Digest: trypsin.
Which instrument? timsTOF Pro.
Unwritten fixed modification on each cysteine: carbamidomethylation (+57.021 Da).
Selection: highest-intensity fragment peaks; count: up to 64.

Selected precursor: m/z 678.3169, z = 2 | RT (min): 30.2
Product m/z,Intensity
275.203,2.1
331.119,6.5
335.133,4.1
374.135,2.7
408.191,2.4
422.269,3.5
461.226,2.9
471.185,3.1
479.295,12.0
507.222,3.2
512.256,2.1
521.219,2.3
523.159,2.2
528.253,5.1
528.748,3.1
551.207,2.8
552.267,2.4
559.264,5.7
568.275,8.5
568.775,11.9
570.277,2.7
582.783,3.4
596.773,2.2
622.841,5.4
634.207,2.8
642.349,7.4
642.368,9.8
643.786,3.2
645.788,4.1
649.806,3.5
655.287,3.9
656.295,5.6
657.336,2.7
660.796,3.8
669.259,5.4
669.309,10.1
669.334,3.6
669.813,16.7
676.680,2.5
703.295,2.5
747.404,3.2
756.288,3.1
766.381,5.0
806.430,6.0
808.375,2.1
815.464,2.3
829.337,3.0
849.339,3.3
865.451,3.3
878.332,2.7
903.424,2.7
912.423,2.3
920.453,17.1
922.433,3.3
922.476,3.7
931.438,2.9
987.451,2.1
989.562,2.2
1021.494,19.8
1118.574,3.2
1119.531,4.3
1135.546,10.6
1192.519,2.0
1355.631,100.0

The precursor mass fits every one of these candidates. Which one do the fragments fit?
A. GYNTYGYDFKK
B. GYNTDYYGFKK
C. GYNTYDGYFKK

Option: B; peptide: GYNTDYYGFKK. b and y ions matched in the spectrum: 8 for A, 11 for B and 9 for C.

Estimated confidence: 0.99
Matched peaks: {"y2": 275.20, "b3": 335.13, "y3": 422.27, "y4": 479.30, "b5": 551.21, "y9-H2O^2": 559.26, "y9^2": 568.28, "y9^2 13C": 568.78, "y5": 642.37, "y10^2": 649.81, "precursor-H2O^2": 669.31, "precursor-NH3^2": 669.81, "y7-NH3": 903.42, "y7": 920.45, "y8": 1021.49, "y9": 1135.55}